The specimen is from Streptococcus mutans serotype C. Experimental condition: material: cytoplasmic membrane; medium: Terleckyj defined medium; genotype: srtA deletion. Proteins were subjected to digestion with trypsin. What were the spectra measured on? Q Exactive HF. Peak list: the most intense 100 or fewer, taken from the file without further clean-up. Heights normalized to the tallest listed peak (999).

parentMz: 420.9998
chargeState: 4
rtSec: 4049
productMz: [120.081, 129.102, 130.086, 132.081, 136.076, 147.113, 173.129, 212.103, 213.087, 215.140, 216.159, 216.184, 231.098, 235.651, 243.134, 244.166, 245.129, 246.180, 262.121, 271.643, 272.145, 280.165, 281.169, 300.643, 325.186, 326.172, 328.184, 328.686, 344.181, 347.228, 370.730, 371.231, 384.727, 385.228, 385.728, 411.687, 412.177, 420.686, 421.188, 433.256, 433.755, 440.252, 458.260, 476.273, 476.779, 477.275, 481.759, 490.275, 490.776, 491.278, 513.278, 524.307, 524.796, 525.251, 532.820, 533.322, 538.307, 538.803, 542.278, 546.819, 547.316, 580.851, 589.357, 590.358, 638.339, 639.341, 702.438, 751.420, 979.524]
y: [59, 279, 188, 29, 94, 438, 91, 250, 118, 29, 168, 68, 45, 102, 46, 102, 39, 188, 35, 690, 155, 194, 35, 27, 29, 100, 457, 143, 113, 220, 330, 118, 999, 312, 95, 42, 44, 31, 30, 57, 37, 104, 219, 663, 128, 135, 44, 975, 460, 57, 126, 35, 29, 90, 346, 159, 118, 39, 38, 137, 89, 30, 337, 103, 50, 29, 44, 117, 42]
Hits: {"RRNDLIPNLLETVK": 0.99}
Calculated monoisotopic mass: 1679.9683 Da
Precursor mass error: +1.1 ppm
From protein: LemA family protein (lemA, Q93D94)
Position in protein: 44-57
Neutral mass: 1679.970 Da
Stretches of unproven order: R1-D4
Ions assigned: 147.113 y(1) | 246.180 y(2) | 347.228 y(3) | 476.273 y(4) | 589.357 y(5) | 702.438 y(6) | 542.278 b(4) | 271.643 b(4)^2 | 328.184 b(5)^2 | 384.727 b(6)^2 | 433.256 b(7)^2 | 490.275 b(8)^2 | 546.819 b(9)^2 | 129.102 y(1)-H2O | 130.086 y(1)-NH3 | 458.260 y(4)-H2O | 525.251 b(4)-NH3 | 638.339 b(5)-NH3 | 751.420 b(6)-NH3 | 481.759 b(8)-NH3^2 | 538.307 b(9)-NH3^2 | 212.103 PN internal | 213.087 ET-H2O internal | 215.140 LE-CO internal | 231.098 ET internal | 243.134 LE internal | 325.186 IPN internal | 326.172 LET-H2O internal | 344.181 LET internal | 272.145 b(4)^2 iso1 | 328.686 b(5)^2 iso1 | 385.228 b(6)^2 iso1 | 385.728 b(6)^2 iso2 | 433.755 b(7)^2 iso1 | 477.275 y(4) iso1 | 490.776 b(8)^2 iso1 | 491.278 b(8)^2 iso2 | 547.316 b(9)^2 iso1 | 590.358 y(5) iso1 | 639.341 b(5)-NH3 iso1